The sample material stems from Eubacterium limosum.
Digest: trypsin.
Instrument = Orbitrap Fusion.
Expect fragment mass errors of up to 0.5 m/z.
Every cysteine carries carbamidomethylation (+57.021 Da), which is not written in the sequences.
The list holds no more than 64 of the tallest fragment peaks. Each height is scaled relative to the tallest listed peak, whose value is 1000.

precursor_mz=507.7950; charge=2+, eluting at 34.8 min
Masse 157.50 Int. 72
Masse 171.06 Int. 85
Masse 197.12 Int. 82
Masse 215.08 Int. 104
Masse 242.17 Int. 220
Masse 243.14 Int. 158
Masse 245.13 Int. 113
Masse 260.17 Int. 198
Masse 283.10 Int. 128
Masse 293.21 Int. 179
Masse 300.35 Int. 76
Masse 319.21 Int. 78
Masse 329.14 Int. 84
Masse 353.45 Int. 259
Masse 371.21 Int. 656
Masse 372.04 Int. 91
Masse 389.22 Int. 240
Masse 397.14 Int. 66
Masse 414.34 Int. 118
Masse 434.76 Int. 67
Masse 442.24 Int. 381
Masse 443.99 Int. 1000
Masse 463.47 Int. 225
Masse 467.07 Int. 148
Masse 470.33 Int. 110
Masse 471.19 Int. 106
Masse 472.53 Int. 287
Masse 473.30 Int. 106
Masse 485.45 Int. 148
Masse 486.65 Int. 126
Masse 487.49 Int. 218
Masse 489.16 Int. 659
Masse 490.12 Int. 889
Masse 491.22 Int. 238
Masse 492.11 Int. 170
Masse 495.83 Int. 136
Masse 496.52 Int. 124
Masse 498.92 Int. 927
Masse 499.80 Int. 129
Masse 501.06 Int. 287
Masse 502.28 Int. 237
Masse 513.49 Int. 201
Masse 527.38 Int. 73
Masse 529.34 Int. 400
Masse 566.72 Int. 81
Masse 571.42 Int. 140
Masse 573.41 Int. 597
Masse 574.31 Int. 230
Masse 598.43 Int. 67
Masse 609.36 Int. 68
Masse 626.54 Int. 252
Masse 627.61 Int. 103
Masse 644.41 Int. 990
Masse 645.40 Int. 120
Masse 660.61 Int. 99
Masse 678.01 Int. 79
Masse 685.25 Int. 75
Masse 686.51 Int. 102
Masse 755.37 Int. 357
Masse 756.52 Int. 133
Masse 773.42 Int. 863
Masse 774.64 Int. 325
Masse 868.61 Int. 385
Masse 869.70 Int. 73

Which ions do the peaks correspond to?
260.17 y2+, 389.22 y3+, 573.41 y5+, 644.41 y6+, 773.42 y7+, 443.99 y8++, 472.53 y9++, 242.17 b3+, 371.21 b4+, 442.24 b5+, 755.37 b8+, 868.61 b9+, 609.36 b7-NH3+, 598.43 a7+, 498.92 prec-H2O++, 372.04 b4+ iso1, 574.31 y5+ iso1, 645.40 y6+ iso1, 756.52 b8+ iso1, 869.70 b9+ iso1

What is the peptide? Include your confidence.
  AGLEAALELK: secure

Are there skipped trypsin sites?
None present.

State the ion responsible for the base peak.
That peak, m/z 443.99, is y8++: the last 8 residues (LEAALELK), charge 2+.

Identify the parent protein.
Electron transfer flavoprotein small subunit (B2M23_01175, A0AAC9W1U6), residues 40 to 49 (not unique: other genes encoding it, 1).